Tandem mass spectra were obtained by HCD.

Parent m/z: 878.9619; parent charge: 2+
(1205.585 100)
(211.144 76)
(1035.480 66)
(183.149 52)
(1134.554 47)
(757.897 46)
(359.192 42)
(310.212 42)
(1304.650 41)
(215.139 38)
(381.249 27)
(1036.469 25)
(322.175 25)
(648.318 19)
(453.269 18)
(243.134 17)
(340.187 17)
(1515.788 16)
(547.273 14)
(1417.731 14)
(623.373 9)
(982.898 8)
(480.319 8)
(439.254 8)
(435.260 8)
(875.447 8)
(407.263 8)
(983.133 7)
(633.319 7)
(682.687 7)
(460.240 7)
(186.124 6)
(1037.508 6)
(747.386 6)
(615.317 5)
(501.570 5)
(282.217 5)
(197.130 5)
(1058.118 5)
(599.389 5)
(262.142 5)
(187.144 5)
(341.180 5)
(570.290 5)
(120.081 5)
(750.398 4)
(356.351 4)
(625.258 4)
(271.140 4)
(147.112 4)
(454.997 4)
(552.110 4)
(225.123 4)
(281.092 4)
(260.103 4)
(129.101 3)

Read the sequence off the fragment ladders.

The precursor at m/z 878.9619, charge 2+, has a neutral mass of 1755.909 Da.

Start at 19.018 (water plus a proton) and follow the y series from the C-terminus:
y1 147.112: +128.094 = K
y2 262.142: +115.030 = D
y3 359.192: +97.050 = P
y4 460.240: +101.048 = T
y5 547.273: +87.033 = S
y6 648.318: +101.045 = T
y7 747.386: +99.068 = V
y8 875.447: +128.061 = Q
y9 1035.480: +160.033 = C(+57.02)
y10 1134.554: +99.074 = V
y11 1205.585: +71.031 = A
y12 1304.650: +99.065 = V
y13 1417.731: +113.081 = L/I
Delta (MH+ - last y): 339.19 = an unassigned stretch

b ions in order from the N-terminus, measured from a proton (1.007):
b2 243.134: +242.127 = tentatively E + L/I, or K + N, order unknown
b3 340.187: +97.053 = P
b4 453.269: +113.082 = L/I
b6 623.373: +170.104 = tentatively A + V, or G + L/I, order unknown

That gives <gap 242.127>PLVAVC[+57.0215]QVTSTPDK; these steps do not settle the rest. I and L are not distinguished.

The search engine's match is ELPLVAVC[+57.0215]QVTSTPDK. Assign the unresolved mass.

The gap of 242.127 is EL, calculated 242.127.
Total: 1755.908 Da calculated, 1755.909 Da from the precursor.

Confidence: 99%
Ions assigned: {"147.11": "y1", "262.14": "y2", "359.19": "y3", "460.24": "y4", "547.27": "y5", "648.32": "y6", "747.39": "y7", "875.45": "y8", "1035.48": "y9", "1134.55": "y10", "1205.59": "y11", "1304.65": "y12", "1417.73": "y13", "757.90": "y14++", "243.13": "b2", "340.19": "b3", "453.27": "b4", "623.37": "b6", "129.10": "y1-H2O", "341.18": "y3-H2O", "225.12": "b2-H2O", "322.18": "b3-H2O", "435.26": "b4-H2O", "215.14": "a2", "183.15": "int LP-CO", "211.14": "int LP", "310.21": "int PLV", "381.25": "int PLVA", "480.32": "int PLVAV"}